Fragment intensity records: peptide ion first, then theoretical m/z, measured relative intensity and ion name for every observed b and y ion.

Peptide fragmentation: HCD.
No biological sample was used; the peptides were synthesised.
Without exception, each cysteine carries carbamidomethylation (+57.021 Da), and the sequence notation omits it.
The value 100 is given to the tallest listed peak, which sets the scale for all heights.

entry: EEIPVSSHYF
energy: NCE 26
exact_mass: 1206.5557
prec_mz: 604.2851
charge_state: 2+
mz: [166.09,259.09,329.15,372.18,418.70,466.21,475.24,553.24,640.27,739.34,836.39,949.48]
intensity: [1,56,2,12,65,3,8,3,15,5,100,7]
label: ["y1","b2","y2","b3","y7^2","y3","y8^2","y4","y5","y6","y7","y8"]

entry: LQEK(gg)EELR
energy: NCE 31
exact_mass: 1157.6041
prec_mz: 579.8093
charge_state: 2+
mz: [175.12,242.15,288.20,371.19,394.72,417.25,459.24,546.29,613.33,788.43,871.42,917.47,984.50,1045.53]
intensity: [9,28,17,5,2,9,2,21,2,26,2,100,1,11]
label: ["y1","b2","y2","b3","y5^2","y3","y6^2","y4","b4","y5","b6","y6","b7","y7"]

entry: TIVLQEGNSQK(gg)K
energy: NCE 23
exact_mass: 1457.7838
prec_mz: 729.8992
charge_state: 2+
mz: [147.11,215.14,314.21,389.25,427.29,555.35,573.30,622.83,684.39,775.41,904.45,942.49,1032.51,1145.59,1244.66,1312.69]
intensity: [20,38,66,14,18,14,38,100,17,57,58,11,62,53,21,16]
label: ["y1","b2","b3","y2","b4","b5","y9^2","y10^2","b6","y6","y7","b9","y8","y9","y10","b11"]